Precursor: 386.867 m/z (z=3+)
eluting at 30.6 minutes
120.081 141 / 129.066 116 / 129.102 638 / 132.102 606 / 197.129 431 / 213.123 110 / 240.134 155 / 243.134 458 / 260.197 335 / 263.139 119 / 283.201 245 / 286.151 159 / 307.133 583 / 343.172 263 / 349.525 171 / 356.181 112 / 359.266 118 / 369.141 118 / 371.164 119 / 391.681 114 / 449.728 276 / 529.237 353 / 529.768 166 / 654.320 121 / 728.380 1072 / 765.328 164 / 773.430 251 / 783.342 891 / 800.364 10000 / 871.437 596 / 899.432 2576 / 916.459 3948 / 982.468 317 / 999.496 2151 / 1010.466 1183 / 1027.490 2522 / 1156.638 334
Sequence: REQDRDVQL
How sure: secure
Chemical formula: C46H79N17O18
Monoisotopic mass: 1157.5789 Da
Share of listed intensity explained: 68%
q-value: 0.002
Source protein: tRNA 2'-phosphotransferase 1 (TRPT1, Q86TN4)
Protein's organism: Homo sapiens
Observed mass: 1157.579 Da
Annotation:
120.081 141 <?> / 129.066 116 <?> / 129.102 638 <?> / 132.102 606 <y1> / 197.129 431 <?> / 213.123 110 <?> / 240.134 155 <?> / 243.134 458 <y2-NH3> / 260.197 335 <?> / 263.139 119 <?> / 283.201 245 <?> / 286.151 159 <b2> / 307.133 583 <?> / 343.172 263 <b5++> / 349.525 171 <?> / 356.181 112 <?> / 359.266 118 <?> / 369.141 118 <?> / 371.164 119 <?> / 391.681 114 <b6-H2O++> / 449.728 276 <?> / 529.237 353 <b4> / 529.768 166 <?> / 654.320 121 <?> / 728.380 1072 <?> / 765.328 164 <?> / 773.430 251 <?> / 783.342 891 <b6-NH3> / 800.364 10000 <b6> / 871.437 596 <a7> / 899.432 2576 <b7> / 916.459 3948 <?> / 982.468 317 <?> / 999.496 2151 <a8> / 1010.466 1183 <b8-NH3> / 1027.490 2522 <b8> / 1156.638 334 <?>

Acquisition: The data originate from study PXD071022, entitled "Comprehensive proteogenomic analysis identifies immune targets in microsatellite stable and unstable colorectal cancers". organism=Homo sapiens. Experimental condition: material: primary tumor tissue (colon); clinical group: colorectal adenocarcinoma; extract: HLA class I peptides (W6/32 immunoprecipitation). The peptides were analyzed without enzymatic digestion. The experiment used Orbitrap Ascend as its mass spectrometer.